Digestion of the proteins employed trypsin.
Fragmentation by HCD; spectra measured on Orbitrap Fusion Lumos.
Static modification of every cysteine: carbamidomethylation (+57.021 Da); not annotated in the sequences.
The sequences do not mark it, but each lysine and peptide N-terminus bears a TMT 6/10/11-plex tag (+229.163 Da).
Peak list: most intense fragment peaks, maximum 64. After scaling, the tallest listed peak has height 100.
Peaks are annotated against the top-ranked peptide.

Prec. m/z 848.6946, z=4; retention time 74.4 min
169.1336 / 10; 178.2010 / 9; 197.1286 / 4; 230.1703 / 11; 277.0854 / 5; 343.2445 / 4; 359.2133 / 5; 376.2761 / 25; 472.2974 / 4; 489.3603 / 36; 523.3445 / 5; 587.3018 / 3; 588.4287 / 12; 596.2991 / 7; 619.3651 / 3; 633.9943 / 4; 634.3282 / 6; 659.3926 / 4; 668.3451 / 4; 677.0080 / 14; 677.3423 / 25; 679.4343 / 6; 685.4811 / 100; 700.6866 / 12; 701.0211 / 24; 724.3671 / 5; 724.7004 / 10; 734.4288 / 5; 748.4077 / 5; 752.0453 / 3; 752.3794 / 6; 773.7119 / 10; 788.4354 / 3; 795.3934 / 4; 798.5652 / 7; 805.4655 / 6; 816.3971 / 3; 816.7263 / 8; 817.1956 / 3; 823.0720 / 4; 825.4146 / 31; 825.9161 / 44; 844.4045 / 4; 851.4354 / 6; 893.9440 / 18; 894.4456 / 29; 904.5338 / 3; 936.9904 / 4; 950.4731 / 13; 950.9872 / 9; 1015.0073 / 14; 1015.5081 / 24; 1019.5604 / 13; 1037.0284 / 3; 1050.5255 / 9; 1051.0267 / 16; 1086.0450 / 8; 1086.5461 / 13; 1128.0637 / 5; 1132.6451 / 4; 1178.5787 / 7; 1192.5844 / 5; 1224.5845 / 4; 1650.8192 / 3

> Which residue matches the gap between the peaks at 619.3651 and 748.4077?
The step is 129.0426; glutamate (E) has residue mass 129.0426 and matches it.

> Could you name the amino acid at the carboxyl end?
Lysine, symbol K.

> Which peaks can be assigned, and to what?
y1 +K (376.2761); y2 +L (489.3603); y3 +V (588.4287); y4 +P (685.4811); y4^2 (343.2445); y5 +I (798.5652); b1 +E (359.2133); b2 +L (472.2974); b3 +F (619.3651); b4 +E (748.4077); b6 +SD (950.4731); b8 +LD (1178.5787); b12^2 (825.4146); b13^2 +H (893.9440); b13^3 (596.2991); b14^3 +L (633.9943); b15^2 +E (1015.0073); b15^3 (677.0080); b16^2 +A (1050.5255); b16^3 (700.6866); b17^2 +A (1086.0450); b17^3 (724.3671); b19^3 +M[Oxidation]E (816.3971); internal-PV-28 (169.1336); internal-PV (197.1286); internal-M[Oxidation]E (277.0854); cleaved tag (230.1703); b14^3 isotope (634.3282); b15^3 isotope (677.3423); b16^3 isotope (701.0211); b17^3 isotope (724.7004); b19^3 isotope (816.7263); b12^2 isotope (825.9161); b13^2 isotope (894.4456); b15^2 isotope (1015.5081); b16^2 isotope (1051.0267); b17^2 isotope (1086.5461)

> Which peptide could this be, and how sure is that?
ELFESDLDRISDHLEAAM[Oxidation]EM[Oxidation]IPVLK
Estimated confidence: firm
Could also be: none found
Probably co-isolated: LIYDAVDICDTWEAM[Oxidation]EK, charge 3, m/z 849.42; its peaks: b4 (734.4288); b5 (805.4655); b6 (904.5338); b7 (1019.5604); b8 (1132.6451)